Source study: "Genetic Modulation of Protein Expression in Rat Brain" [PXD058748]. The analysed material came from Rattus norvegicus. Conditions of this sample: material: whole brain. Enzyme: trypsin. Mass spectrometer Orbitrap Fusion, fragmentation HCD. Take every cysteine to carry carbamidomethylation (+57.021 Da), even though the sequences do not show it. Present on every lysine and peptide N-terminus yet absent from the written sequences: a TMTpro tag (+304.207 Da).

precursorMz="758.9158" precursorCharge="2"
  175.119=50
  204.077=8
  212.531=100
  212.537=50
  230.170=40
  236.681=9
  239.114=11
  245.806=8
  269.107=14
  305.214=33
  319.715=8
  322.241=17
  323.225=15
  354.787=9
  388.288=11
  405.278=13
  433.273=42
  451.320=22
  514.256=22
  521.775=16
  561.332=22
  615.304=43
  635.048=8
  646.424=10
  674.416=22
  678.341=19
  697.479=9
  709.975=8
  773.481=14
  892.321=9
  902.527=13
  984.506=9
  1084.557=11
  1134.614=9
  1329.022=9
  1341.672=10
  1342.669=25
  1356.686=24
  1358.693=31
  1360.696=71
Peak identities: 175.119: y1, 514.256: y4, 615.304: y5, 1084.557: y9, 433.273: b1, 561.332: b2, 674.416: b3, 773.481: b4, 902.527: b5, 405.278: a1, 646.424: a3, 305.214: tag ion
Sequence: QQLVETHMAR
Confidence in the match: 0.99
PTMs: only the fixed ones; Formula: C58[13C]7H110N18[15N]2O19S; Theoretical neutral mass: 1515.8152 Da; Explained intensity: 34%; Species: Rattus norvegicus